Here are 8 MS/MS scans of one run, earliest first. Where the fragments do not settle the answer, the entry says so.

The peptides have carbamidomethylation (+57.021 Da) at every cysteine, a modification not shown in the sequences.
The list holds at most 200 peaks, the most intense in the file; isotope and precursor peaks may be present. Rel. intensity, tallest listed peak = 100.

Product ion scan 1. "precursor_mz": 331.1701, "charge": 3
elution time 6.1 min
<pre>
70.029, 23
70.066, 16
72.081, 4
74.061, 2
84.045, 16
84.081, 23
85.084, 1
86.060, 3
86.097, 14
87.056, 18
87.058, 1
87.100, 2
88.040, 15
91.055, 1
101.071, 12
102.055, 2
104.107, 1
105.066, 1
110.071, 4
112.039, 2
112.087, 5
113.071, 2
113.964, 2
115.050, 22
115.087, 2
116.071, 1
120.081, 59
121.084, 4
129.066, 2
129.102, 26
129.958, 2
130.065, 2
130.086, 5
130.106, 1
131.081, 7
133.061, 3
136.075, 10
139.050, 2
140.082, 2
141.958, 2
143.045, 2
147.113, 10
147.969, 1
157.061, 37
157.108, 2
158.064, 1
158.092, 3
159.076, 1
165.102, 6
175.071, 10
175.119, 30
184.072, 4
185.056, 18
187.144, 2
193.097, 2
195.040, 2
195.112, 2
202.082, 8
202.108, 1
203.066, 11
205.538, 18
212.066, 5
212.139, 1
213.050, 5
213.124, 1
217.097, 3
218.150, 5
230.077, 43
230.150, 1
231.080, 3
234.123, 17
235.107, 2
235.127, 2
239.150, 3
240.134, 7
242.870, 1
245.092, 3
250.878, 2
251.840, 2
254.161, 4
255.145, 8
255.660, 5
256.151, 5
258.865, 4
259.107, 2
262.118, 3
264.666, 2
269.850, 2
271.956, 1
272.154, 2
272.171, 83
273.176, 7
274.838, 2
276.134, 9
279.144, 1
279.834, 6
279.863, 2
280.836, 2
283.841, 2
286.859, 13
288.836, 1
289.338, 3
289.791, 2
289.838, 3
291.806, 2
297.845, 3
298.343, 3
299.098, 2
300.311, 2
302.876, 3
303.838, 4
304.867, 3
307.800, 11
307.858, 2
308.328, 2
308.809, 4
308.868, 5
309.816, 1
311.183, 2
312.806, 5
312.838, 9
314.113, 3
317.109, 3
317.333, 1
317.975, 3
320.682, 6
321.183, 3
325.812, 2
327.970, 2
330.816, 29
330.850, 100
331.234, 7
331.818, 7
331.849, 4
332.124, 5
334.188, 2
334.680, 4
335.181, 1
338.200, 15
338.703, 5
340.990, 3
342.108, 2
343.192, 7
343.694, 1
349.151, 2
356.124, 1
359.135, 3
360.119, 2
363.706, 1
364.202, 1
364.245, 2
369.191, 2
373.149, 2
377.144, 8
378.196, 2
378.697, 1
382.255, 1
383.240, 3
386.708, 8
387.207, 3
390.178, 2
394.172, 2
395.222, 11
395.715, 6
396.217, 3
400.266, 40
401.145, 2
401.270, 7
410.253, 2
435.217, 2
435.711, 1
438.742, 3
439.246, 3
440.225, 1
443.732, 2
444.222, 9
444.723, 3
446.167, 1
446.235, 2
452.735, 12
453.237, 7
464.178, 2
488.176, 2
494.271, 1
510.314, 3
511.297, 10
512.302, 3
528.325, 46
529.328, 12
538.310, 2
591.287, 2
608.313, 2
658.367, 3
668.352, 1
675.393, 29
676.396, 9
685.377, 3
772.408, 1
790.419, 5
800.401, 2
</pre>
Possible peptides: {"SNN(deam)FQKPR": 0.90, "SN(deam)NFQKPR": 0.10}
These differ only in where the modification sits.
Elemental formula: C42H66N14O14
Calculated monoisotopic mass: 990.4883 Da
Matched intensity: 46%
Residues whose order the peaks leave open: none
Explained peaks under the best match: immonium P (70.07), immonium Q-NH3 (84.05), immonium K-NH3 (84.08), immonium K-NH3 isotope (85.08), immonium N (87.06), immonium Q (101.07), immonium R-NH3 (112.09), immonium F (120.08), immonium F isotope (121.08), y1-H2O (157.11), y1-NH3 (158.09), y1 (175.12), b2-H2O (184.07), b2-NH3 (185.06), b2 (202.08), internal NN(deam) (230.08), internal NN(deam) isotope (231.08), y2-H2O (254.16), y2-NH3 (255.15), y4-NH3++ (256.15), y4++ (264.67), y2 (272.17), y2 isotope (273.18), internal FQ (276.13), b3-H2O (299.10), b3 (317.11), y5++ (338.20), y5++ isotope (338.70), internal NN(deam)F (377.14), y3-H2O (382.26), y3-NH3 (383.24), y6++ (395.72), y6++ isotope (396.22), y3 (400.27), y3 isotope (401.27), y7-NH3++ (444.22), y7-NH3++ isotope (444.72), b4-H2O (446.17), y7++ (452.74), y7++ isotope (453.24), b4 (464.18), y4-H2O (510.31), y4-NH3 (511.30), y4-NH3 isotope (512.30), y4 (528.33), y4 isotope (529.33), y5-NH3 (658.37), y5 (675.39), y5 isotope (676.40), y6 (790.42)

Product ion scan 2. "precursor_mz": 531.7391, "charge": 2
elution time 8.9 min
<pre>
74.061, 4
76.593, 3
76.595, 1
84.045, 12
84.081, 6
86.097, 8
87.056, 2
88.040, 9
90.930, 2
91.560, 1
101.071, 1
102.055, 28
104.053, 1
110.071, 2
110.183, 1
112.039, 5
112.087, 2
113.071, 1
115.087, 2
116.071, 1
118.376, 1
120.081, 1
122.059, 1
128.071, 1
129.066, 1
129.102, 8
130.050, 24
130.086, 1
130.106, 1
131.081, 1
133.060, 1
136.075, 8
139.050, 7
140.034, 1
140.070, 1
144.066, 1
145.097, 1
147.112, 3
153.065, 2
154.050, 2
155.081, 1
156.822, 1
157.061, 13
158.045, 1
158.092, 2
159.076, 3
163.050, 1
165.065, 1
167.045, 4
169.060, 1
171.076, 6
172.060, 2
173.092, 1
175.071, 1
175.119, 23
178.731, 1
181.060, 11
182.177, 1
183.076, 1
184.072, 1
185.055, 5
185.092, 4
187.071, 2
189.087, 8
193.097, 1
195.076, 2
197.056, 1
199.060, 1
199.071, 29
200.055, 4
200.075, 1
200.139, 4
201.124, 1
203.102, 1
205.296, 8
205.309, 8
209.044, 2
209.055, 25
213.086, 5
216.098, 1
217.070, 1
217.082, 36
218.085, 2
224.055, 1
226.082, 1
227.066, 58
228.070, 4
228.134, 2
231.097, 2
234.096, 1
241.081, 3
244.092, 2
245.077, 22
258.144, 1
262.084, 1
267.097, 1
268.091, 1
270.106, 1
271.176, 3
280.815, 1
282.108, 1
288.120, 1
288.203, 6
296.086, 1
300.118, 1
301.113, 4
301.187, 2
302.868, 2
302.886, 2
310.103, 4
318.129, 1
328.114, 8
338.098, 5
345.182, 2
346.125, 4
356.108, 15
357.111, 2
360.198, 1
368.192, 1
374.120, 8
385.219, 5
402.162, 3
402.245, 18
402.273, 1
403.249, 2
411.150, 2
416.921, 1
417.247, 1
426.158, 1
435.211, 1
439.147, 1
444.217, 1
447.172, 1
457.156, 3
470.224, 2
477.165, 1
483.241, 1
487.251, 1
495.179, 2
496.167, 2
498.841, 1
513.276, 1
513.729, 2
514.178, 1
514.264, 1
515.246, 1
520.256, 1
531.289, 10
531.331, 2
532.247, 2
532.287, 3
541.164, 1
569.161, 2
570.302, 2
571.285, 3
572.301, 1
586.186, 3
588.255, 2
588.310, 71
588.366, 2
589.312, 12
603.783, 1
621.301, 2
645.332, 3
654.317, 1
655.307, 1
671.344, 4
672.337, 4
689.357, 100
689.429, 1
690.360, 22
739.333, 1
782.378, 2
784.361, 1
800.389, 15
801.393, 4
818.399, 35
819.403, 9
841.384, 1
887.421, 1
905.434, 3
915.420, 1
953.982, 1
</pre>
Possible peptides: {"(ac)-DSETGENIR": 0.90}
Elemental formula: C41H67N13O20
Calculated monoisotopic mass: 1061.4625 Da
Matched intensity: 66%
Protein: Stress-70 protein, mitochondrial (Hspa9, P38647)
Residues whose order the peaks leave open: G5-E6
Explained peaks: immonium T (74.06), immonium E-H2O (84.05), immonium L/I (86.10), immonium N (87.06), immonium D (88.04), immonium E (102.06), immonium R-NH3 (112.09), a1 (130.05), internal TG-CO (131.08), b1 (158.05), y1-NH3 (158.09), internal TG (159.08), internal GE-H2O (169.06), y1 (175.12), internal GE (187.07), internal NI-CO (200.14), internal ET-CO (203.10), internal ET-H2O (213.09), internal EN-CO (216.10), a2 (217.08), a2 isotope (218.09), internal EN-H2O (226.08), b2-H2O (227.07), b2-H2O isotope (228.07), internal NI (228.13), internal ET (231.10), internal EN (244.09), b2 (245.08), internal ETG-H2O (270.11), y2-NH3 (271.18), internal ETG (288.12), y2 (288.20), internal SET-H2O (300.12), internal GEN (301.11), internal SET (318.13), y6++ (345.18), a3 (346.13), b3-H2O (356.11), b3-H2O isotope (357.11), b3 (374.12), y3-NH3 (385.22), internal TGEN (402.16), y3 (402.25), y3 isotope (403.25), y8-H2O++ (444.22), b4-H2O (457.16), y4-H2O (513.28), b5-H2O (514.18), y4-NH3 (514.26), y5-H2O (570.30), y5-NH3 (571.29), y5 (588.31), y5 isotope (589.31), y6-H2O (671.34), y6-NH3 (672.34), y6 (689.36), y6 isotope (690.36), y7-H2O (800.39), y7-H2O isotope (801.39), y7 (818.40), y7 isotope (819.40), y8-H2O (887.42), y8 (905.43)

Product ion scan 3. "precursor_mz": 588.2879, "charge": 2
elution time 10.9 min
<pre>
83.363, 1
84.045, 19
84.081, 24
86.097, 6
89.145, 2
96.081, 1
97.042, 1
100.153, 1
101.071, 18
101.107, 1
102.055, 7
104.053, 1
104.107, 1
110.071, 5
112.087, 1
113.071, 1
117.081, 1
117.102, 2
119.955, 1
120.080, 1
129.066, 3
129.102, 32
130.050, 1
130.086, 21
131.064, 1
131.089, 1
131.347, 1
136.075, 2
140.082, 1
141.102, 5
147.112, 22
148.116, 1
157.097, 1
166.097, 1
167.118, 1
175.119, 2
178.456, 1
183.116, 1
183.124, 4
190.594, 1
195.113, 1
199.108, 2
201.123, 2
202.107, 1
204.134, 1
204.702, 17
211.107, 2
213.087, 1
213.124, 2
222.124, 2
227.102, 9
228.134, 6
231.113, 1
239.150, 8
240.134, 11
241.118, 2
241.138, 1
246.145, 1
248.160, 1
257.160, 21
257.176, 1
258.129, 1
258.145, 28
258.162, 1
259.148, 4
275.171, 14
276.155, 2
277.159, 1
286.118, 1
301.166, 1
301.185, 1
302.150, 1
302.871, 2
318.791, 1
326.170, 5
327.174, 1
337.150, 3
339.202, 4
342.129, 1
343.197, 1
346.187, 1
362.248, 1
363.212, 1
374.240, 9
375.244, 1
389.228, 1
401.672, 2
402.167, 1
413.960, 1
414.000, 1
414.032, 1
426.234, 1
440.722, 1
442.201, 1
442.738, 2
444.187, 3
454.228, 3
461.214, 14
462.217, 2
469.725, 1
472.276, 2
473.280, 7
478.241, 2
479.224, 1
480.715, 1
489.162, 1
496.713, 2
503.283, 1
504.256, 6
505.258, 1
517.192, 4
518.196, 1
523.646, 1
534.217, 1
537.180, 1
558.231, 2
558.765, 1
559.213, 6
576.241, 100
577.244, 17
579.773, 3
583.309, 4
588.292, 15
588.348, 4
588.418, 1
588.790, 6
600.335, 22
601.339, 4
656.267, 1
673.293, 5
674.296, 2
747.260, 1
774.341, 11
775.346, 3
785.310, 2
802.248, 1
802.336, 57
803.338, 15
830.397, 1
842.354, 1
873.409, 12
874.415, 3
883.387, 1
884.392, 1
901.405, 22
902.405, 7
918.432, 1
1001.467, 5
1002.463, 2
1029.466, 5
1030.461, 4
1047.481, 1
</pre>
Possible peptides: {"(+26)-RYDDPEVQK": 0.85}
Calculated monoisotopic mass: 1174.5619 Da
Matched intensity: 79%
Protein: Stress-70 protein, mitochondrial (Hspa9, P38647)
Residues whose order the peaks leave open: none
Explained peaks: immonium E-H2O (84.05), immonium K-NH3 (84.08), immonium Q (101.07), immonium K (101.11), immonium E (102.06), immonium R-NH3 (112.09), y1-H2O (129.10), y1-NH3 (130.09), y1-NH3 isotope (131.09), immonium Y (136.08), y1 (147.11), y1 isotope (148.12), b1 (183.12), internal PE-CO (199.11), internal DP (213.09), internal PE (227.10), internal VQ (228.13), y2-H2O (257.16), y2-NH3 (258.15), y2-NH3 isotope (259.15), y2 (275.17), internal PEV (326.17), internal PEV isotope (327.17), b5++ (337.15), internal DPE (342.13), b2 (346.19), y3 (374.24), y3 isotope (375.24), b6++ (401.67), b7-H2O++ (442.20), b3-NH3 (444.19), internal PEVQ (454.23), b3 (461.21), b3 isotope (462.22), y4 (503.28), b4-H2O (558.23), b4-NH3 (559.21), b4 (576.24), b4 isotope (577.24), p-NH3++ (579.77), y5-NH3 (583.31), p++ (588.29), p++ isotope (588.79), y5 (600.34), y5 isotope (601.34), b5-NH3 (656.27), b5 (673.29), b5 isotope (674.30), a6 (774.34), a6 isotope (775.35), b6-NH3 (785.31), b6 (802.34), b6 isotope (803.34), a7 (873.41), a7 isotope (874.42), b7-H2O (883.39), b7-H2O isotope (884.39), b7 (901.41), b7 isotope (902.41), a8 (1001.47), a8 isotope (1002.46), b8 (1029.47), b8 isotope (1030.46)

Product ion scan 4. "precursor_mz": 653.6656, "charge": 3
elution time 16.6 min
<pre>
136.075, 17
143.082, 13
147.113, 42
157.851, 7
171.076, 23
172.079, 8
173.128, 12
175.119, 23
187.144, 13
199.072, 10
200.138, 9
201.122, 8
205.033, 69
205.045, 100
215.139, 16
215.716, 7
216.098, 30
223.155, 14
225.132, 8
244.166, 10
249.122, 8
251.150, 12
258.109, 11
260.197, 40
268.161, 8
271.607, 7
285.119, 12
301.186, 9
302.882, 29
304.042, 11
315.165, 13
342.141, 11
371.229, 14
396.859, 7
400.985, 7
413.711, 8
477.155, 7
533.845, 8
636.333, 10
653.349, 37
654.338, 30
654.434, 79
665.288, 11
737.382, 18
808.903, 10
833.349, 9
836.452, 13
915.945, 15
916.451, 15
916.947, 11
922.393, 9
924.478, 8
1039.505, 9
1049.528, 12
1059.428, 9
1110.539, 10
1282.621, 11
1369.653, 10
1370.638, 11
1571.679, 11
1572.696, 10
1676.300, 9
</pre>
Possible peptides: {"KSQVFSTAADGQTQVEIK with a sodium ion in place of a proton (+21.982 Da); the site is not settled": 0.40}
Explained peaks: y1 (147.11), y2 (260.20), y17++ (915.95), y17++ isotope (916.45), y17++ 2nd isotope (916.95), y8 (924.48), y9 (1039.51), y10 (1110.54), y12 (1282.62), y13 (1369.65)

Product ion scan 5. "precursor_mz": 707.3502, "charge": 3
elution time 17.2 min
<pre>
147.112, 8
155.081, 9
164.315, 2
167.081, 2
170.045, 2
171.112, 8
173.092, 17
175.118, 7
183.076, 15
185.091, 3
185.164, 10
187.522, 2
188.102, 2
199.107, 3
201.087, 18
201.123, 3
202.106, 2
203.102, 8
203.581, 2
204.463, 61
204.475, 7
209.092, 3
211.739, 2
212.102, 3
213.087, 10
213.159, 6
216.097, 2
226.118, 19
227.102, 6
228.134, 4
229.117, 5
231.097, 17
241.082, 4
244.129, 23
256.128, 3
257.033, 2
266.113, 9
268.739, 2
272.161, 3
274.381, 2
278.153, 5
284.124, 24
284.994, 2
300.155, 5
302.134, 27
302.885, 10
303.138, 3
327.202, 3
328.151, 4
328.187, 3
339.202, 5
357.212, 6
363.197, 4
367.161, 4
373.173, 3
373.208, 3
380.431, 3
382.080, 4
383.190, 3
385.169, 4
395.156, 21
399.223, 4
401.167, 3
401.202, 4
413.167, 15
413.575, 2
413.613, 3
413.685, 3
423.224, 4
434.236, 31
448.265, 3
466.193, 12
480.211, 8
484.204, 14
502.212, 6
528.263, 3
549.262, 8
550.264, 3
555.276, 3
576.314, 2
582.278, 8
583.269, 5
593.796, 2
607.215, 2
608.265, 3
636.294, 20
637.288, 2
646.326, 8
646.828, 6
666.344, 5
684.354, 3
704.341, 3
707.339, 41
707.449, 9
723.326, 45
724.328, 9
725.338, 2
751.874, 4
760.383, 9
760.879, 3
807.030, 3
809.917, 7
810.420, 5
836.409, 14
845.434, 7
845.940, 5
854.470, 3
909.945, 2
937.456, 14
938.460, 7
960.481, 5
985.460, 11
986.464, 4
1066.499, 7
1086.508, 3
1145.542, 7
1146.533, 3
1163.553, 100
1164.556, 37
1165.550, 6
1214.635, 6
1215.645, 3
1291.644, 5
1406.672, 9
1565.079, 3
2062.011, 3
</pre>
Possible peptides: {"EATQ(deam)AVLDKPETLSSDASTR": 0.99}
Elemental formula: C87H146N24O37
Calculated monoisotopic mass: 2119.0281 Da
Matched intensity: 64%
Protein: Very long-chain specific acyl-CoA dehydrogenase, mitochondrial (Acadvl, P50544)
Residues whose order the peaks leave open: E1-A2, S18-T19
Explained peaks: internal AV (171.11), a2 (173.09), y1 (175.12), b2-H2O (183.08), internal VL-CO (185.16), internal PE-CO (199.11), b2 (201.09), internal LS (201.12), internal TQ(deam)-CO (203.10), internal PE-H2O (209.09), internal TQ(deam)-H2O (213.09), internal VL (213.16), internal PE (227.10), internal LD (229.12), internal TQ(deam) (231.10), internal DK (244.13), b3-H2O (284.12), internal Q(deam)AV (300.16), b3 (302.13), b3 isotope (303.14), internal PET (328.15), internal VLD (328.19), internal LDK (357.21), y3 (363.20), internal ATQ(deam)A (373.17), internal AVLD (399.22), internal TQ(deam)AV (401.20), b4-H2O (413.17), y4 (434.24), b5-H2O (484.20), b5 (502.21), internal PETLS (528.26), y5 (549.26), y5 isotope (550.26), y11++ (582.28), b6-H2O (583.27), y6 (636.29), y12++ (646.33), y12++ isotope (646.83), y7 (723.33), y7 isotope (724.33), y7 2nd isotope (725.34), y14-NH3++ (751.87), y14++ (760.38), y14++ isotope (760.88), y15++ (809.92), y15++ isotope (810.42), y8 (836.41), y16++ (845.43), y16++ isotope (845.94), y9 (937.46), y9 isotope (938.46), y18++ (960.48), y10 (1066.50), y11-H2O (1145.54), y11 (1163.55), y11 isotope (1164.56), y11 2nd isotope (1165.55), y12 (1291.64), y13 (1406.67)

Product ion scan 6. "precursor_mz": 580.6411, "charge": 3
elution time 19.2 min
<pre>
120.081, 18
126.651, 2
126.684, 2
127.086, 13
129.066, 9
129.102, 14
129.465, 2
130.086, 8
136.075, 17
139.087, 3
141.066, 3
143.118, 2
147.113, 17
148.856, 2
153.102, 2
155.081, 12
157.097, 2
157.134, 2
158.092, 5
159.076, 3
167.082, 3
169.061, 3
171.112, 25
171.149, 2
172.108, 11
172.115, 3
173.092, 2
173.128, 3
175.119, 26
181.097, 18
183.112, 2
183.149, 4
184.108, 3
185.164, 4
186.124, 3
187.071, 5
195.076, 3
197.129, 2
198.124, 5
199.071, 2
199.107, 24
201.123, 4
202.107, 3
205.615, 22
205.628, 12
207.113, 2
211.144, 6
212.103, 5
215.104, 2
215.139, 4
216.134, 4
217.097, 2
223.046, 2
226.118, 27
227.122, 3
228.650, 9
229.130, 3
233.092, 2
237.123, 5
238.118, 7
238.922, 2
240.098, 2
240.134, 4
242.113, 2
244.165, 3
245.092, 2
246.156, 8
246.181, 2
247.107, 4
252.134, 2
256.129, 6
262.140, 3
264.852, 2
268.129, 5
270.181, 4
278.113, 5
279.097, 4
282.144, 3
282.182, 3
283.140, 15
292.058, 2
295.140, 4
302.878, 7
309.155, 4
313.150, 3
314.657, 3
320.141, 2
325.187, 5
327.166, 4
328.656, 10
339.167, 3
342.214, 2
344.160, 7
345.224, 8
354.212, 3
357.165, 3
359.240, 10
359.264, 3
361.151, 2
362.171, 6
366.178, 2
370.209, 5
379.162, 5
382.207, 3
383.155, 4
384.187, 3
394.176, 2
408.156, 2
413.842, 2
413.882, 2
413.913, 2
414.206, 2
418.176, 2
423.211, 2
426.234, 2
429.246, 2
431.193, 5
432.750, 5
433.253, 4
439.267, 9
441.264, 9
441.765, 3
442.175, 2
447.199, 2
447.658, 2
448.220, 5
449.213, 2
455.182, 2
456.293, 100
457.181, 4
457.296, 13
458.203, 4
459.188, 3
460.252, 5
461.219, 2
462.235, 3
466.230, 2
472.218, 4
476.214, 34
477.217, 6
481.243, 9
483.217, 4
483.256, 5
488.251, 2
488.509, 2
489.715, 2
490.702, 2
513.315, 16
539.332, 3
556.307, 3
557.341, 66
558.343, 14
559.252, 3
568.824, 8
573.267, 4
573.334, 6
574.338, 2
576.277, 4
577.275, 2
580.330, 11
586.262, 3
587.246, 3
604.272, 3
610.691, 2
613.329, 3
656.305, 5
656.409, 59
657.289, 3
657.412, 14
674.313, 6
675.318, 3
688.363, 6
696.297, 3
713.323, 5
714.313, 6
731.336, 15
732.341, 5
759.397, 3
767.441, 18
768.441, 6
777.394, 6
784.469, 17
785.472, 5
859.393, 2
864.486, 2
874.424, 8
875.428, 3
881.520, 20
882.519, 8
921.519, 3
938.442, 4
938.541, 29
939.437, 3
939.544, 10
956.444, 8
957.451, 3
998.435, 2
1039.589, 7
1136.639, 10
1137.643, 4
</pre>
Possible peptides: {"GAPTYNPTGPQVTPLAR": 0.75}
Explained peaks: internal GP-CO (127.09), b2 (129.07), immonium Y (136.08), internal TG-H2O (141.07), internal GP (155.08), y1-NH3 (158.09), internal TG (159.08), internal PT-CO (171.11), internal PT-CO isotope (172.12), internal VT-CO (173.13), y1 (175.12), internal PT-H2O (181.10), internal VT-H2O (183.11), internal PL-CO (183.15), internal NP-CO (184.11), a3 (198.12), internal PT (199.11), internal VT (201.12), internal PL (211.14), internal NP (212.10), b3 (226.12), b3 isotope (227.12), y4++ (228.65), y2-NH3 (229.13), internal PTG-H2O (238.12), y2 (246.16), internal PTG (256.13), internal YN (278.11), internal PLA (282.18), internal GPQ (283.14), internal NPT-H2O (295.14), b4-H2O (309.16), internal NPT (313.15), internal PQV (325.19), b4 (327.17), y3-NH3 (342.21), internal PTY-H2O (344.16), y3 (359.24), internal TYN-H2O (361.15), internal PTY (362.17), internal TYN (379.16), internal GPQV (382.21), internal TGPQ (384.19), internal PQVT (426.23), y8-NH3++ (432.75), y8-NH3++ isotope (433.25), y4-NH3 (439.27), y8++ (441.26), y8++ isotope (441.77), y4 (456.29), y4 isotope (457.30), b5-H2O (472.22), internal PTYN (476.21), internal PTYN isotope (477.22), internal PTGPQ (481.24), y5-H2O (539.33), y5 (557.34), y5 isotope (558.34), y11++ (568.82), internal PTYNP (573.27), a6 (576.28), a6 isotope (577.28), b6-H2O (586.26), b6-NH3 (587.25), b6 (604.27), y6 (656.41), y6 isotope (657.41), internal PTYNPT (674.31), internal PTYNPT isotope (675.32), y7-NH3 (767.44), y7-NH3 isotope (768.44), y7 (784.47), y7 isotope (785.47), b9 (859.39), y8-NH3 (864.49), y8 (881.52), y8 isotope (882.52), y9-NH3 (921.52), b10-H2O (938.44), y9 (938.54), y9 isotope (939.54), b10 (956.44), b10 isotope (957.45), y10 (1039.59), y11 (1136.64), y11 isotope (1137.64)

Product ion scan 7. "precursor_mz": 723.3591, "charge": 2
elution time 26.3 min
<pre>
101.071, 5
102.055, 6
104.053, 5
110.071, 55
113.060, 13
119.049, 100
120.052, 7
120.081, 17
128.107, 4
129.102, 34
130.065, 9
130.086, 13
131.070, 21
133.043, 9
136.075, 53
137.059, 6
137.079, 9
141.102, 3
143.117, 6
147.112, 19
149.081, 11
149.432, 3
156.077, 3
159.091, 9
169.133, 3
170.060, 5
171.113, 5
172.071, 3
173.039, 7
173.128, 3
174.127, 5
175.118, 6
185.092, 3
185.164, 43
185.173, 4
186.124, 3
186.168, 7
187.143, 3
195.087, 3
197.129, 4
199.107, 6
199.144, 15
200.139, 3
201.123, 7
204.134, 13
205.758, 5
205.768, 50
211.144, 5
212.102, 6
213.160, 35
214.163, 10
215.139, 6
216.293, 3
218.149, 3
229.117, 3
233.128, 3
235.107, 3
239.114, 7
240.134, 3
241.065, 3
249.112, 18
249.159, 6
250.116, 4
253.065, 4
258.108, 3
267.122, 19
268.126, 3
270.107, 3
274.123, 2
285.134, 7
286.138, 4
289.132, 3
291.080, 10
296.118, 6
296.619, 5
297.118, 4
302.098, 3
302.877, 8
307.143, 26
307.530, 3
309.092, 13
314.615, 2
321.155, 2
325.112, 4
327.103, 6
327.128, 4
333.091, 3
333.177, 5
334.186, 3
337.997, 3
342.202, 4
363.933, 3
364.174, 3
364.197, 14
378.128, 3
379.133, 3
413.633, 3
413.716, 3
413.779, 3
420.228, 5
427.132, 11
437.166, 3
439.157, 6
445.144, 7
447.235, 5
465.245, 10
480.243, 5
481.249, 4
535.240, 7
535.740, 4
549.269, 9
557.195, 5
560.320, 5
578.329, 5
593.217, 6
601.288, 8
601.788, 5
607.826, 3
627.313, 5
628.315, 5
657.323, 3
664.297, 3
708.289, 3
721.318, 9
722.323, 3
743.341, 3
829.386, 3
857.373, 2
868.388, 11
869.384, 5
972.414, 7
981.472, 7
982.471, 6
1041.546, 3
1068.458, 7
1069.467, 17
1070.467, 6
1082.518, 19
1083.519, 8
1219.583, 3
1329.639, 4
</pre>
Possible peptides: {"(+26)-SLHTLFGDELCK": 0.65}
Explained peaks: immonium E (102.06), immonium H (110.07), immonium F (120.08), y1-H2O (129.10), y1-NH3 (130.09), immonium C(cam) (133.04), y1 (147.11), a2 (199.14), y2-H2O (289.13), internal GDE (302.10), y2 (307.14), b3 (364.20), y3 (420.23), b4-H2O (447.24), b4 (465.25), y4 (549.27), b5-H2O (560.32), b5 (578.33), y10-H2O++ (601.29), y10-H2O++ isotope (601.79), y5 (664.30), y6 (721.32), y6 isotope (722.32), y7 (868.39), y7 isotope (869.38), y8 (981.47), y8 isotope (982.47), y9 (1082.52), y9 isotope (1083.52), y10 (1219.58)

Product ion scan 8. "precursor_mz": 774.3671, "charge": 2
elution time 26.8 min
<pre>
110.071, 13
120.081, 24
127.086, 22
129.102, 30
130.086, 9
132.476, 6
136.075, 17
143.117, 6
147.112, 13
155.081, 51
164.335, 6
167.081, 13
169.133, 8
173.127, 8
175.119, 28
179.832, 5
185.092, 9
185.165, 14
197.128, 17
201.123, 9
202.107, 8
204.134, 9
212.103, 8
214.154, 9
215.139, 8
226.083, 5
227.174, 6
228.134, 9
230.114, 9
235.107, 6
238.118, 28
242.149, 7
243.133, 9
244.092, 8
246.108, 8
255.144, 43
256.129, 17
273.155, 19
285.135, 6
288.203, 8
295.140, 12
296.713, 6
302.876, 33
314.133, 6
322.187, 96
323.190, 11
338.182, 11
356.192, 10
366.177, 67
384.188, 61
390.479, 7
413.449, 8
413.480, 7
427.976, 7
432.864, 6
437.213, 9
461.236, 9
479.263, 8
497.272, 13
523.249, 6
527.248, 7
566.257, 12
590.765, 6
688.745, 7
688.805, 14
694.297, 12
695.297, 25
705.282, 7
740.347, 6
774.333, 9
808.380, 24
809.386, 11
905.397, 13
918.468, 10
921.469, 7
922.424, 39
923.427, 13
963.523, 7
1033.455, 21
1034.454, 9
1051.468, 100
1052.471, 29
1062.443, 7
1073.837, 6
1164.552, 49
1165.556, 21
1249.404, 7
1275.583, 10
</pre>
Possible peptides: {"(+26)-AGTQIENIEEDFR": 0.90}
Calculated monoisotopic mass: 1546.7264 Da
Matched intensity: 63%
Residues whose order the peaks leave open: A1-G2
Explained peaks: immonium F (120.08), a2 (127.09), b2 (155.08), y1 (175.12), internal TQ-H2O (212.10), internal QI-CO (214.15), internal IE-CO (215.14), internal EN-H2O (226.08), a3 (228.13), internal TQ (230.11), b3-H2O (238.12), internal QI (242.15), internal IE (243.13), internal EN (244.09), b3 (256.13), y2 (322.19), y2 isotope (323.19), a4 (356.19), b4-H2O (366.18), b4 (384.19), y3 (437.21), b5-H2O (479.26), b5 (497.27), y4 (566.26), y5 (695.30), y6 (808.38), y6 isotope (809.39), y7-NH3 (905.40), y7 (922.42), y7 isotope (923.43), y8-H2O (1033.46), y8-H2O isotope (1034.45), y8 (1051.47), y8 isotope (1052.47), y9 (1164.55), y9 isotope (1165.56), y10-NH3 (1275.58)

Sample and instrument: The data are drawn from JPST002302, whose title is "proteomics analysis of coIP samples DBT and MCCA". Organism(s): Mus musculus. Cleavage enzyme: trypsin. Acquired on Q Exactive with HCD.